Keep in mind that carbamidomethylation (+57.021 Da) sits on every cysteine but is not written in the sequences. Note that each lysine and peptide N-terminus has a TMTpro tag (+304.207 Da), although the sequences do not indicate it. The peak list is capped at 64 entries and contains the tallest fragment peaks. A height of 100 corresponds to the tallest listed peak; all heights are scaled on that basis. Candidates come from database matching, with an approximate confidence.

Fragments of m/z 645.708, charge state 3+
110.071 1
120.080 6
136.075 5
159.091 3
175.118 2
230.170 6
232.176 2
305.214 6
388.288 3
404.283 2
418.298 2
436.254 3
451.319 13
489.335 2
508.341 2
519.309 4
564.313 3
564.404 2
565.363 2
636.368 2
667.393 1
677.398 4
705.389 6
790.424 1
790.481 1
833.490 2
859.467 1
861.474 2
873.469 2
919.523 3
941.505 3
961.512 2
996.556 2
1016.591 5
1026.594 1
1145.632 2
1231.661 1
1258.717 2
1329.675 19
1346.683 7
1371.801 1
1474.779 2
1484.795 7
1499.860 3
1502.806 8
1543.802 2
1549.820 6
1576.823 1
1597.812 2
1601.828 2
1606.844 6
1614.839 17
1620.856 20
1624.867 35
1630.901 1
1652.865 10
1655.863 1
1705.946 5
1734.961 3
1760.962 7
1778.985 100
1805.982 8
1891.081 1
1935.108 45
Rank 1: unknown
Measured neutral mass: 1934.102 Da

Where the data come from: Sample: Mus musculus. Sample conditions: material: chondrocytes; extract: total protein (unenriched); fraction: 05. Enzymatic digestion was performed using trypsin. Mass spectrometer used: Orbitrap Fusion Lumos.